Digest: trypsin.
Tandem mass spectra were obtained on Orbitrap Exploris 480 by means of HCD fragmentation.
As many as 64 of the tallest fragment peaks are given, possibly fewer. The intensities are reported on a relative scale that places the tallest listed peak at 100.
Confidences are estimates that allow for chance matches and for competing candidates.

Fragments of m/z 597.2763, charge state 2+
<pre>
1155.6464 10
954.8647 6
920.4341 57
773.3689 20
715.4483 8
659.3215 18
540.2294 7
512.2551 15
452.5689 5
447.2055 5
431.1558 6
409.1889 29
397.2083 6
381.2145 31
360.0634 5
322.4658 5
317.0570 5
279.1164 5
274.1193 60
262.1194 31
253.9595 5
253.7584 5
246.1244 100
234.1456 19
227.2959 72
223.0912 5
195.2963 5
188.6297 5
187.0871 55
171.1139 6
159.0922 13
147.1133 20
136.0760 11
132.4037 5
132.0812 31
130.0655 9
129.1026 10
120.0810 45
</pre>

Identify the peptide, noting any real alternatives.
SWFNFMFSK, very high

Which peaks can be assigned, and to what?
mz,ion
120.0810,Imm-F
129.1026,y1-H2O
147.1133,y1
159.0922,Imm-W
234.1456,y2
246.1244,a2
262.1194,int(FN)
274.1193,b2
279.1164,int(FM)
381.2145,y3
409.1889,int(FNF)
512.2551,y4
540.2294,int(FNFM)
659.3215,y5
773.3689,y6
920.4341,y7

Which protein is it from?
Acetyl-coenzyme A carboxylase carboxyl transferase subunit beta, chloroplastic (accD, P56765), residues 4 to 12.

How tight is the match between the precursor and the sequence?
We calculate m/z 597.2761, so the error is +0.4 ppm.

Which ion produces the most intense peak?
The signal at m/z 246.1244 corresponds to a2, namely the first 2 residues (SW), charge 1+, minus CO.